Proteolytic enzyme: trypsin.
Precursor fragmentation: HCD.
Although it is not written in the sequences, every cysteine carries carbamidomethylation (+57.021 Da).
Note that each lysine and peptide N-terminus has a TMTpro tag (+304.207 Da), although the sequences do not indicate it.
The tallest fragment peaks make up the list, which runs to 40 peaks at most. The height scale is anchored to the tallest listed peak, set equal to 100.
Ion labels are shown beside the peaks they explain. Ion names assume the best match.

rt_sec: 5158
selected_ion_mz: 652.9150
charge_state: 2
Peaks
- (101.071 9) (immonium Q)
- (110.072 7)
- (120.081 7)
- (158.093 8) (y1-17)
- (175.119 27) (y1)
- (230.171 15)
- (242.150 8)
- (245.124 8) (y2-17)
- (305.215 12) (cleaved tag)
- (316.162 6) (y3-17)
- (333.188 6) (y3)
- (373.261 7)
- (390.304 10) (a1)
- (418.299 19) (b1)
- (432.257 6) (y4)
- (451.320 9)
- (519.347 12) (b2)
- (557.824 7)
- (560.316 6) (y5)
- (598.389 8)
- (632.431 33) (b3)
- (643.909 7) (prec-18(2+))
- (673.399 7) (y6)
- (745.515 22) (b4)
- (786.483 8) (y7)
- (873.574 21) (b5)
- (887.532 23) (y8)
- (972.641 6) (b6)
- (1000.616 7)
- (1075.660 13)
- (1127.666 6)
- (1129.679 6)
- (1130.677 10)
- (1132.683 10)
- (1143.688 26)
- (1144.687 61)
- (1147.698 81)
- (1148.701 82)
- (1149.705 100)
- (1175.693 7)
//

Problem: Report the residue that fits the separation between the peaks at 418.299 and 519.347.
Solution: Observed 101.048, residue mass 101.048, matched to threonine (T).

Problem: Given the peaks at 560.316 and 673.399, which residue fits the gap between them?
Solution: The interval measures 113.083 and matches leucine or isoleucine (L/I), residue mass 113.084.

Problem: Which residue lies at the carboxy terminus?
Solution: Arginine, written R.

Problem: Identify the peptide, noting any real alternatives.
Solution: LTLLQVASR
ID confidence: very high, 99%
Close rivals: none close

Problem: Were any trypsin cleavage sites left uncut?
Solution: Zero.